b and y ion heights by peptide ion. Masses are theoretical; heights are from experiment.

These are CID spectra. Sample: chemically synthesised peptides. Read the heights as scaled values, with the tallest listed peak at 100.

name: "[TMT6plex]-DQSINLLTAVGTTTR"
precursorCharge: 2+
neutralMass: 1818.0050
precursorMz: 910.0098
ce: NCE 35
ions:
  276.167: 2  # y2
  345.197: 53  # b1
  377.214: 4  # y3
  460.264: 2  # y9^2
  473.256: 30  # b2
  478.262: 4  # y4
  516.806: 2  # y10^2
  535.283: 39  # y5
  560.288: 54  # b3
  573.828: 1  # y11^2
  630.370: 1  # y12^2
  634.352: 26  # y6
  673.372: 45  # b4
  673.886: 9  # y13^2
  705.389: 38  # y7
  737.915: 21  # y14^2
  787.415: 100  # b5
  806.437: 77  # y8
  900.499: 39  # b6
  919.521: 40  # y9
  1013.583: 70  # b7
  1032.605: 38  # y10
  1114.631: 31  # b8
  1146.648: 95  # y11
  1185.668: 24  # b9
  1259.732: 34  # y12
  1284.736: 46  # b10
  1341.758: 12  # b11
  1346.764: 39  # y13
  1442.805: 5  # b12
  1474.822: 65  # y14
  1543.853: 1  # b13
  1644.901: 9  # b14

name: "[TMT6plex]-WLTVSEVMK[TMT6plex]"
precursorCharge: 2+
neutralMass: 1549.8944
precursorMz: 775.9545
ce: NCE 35
ions:
  376.276: 30  # y1
  416.250: 61  # b1
  507.316: 42  # y2
  529.334: 49  # b2
  606.385: 47  # y3
  630.381: 53  # b3
  729.450: 37  # b4
  735.427: 24  # y4
  816.482: 21  # b5
  822.459: 100  # y5
  921.528: 49  # y6
  945.524: 36  # b6
  1022.575: 91  # y7
  1044.593: 37  # b7
  1135.659: 68  # y8
  1175.633: 19  # b8

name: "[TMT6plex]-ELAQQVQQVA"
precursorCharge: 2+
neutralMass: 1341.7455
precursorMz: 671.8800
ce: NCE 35
ions:
  445.241: 22  # y4
  543.334: 22  # b3
  544.309: 11  # y5
  799.451: 22  # b5
  800.426: 11  # y7
  898.520: 100  # b6
  1026.578: 33  # b7
  1154.637: 11  # b8

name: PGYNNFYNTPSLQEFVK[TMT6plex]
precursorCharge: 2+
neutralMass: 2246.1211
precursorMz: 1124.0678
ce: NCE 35
ions:
  376.276: 11  # y1
  432.188: 5  # b4
  475.344: 5  # y2
  546.231: 3  # b5
  622.413: 9  # y3
  693.299: 5  # b6
  751.455: 9  # y4
  856.362: 5  # b7
  879.514: 12  # y5
  908.478: 2  # y13^2
  970.405: 7  # b8
  992.598: 7  # y6
  1047.031: 1  # y15^2
  1071.453: 9  # b9
  1075.541: 1  # y16^2
  1079.630: 6  # y7
  1176.683: 100  # y8
  1277.730: 26  # y9
  1368.622: 1  # b12
  1391.773: 24  # y10
  1496.680: 1  # b13
  1554.837: 17  # y11
  1701.905: 4  # y12
  1815.948: 2  # y13
  1871.860: 1  # b16

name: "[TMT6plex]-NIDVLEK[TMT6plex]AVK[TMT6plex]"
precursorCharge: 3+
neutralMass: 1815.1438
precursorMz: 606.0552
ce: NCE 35
ions:
  344.213: 11  # b1
  376.276: 18  # y1
  452.323: 46  # y4^2
  457.297: 10  # b2
  475.344: 12  # y2
  516.845: 12  # y5^2
  546.381: 15  # y3
  572.324: 56  # b3
  573.387: 26  # y6^2
  622.921: 100  # y7^2
  635.892: 19  # b7^2
  671.393: 33  # b4
  680.434: 22  # y8^2
  720.945: 24  # b9^2
  736.976: 17  # y9^2
  784.477: 6  # b5
  903.639: 2  # y4
  913.519: 13  # b6
  1032.682: 2  # y5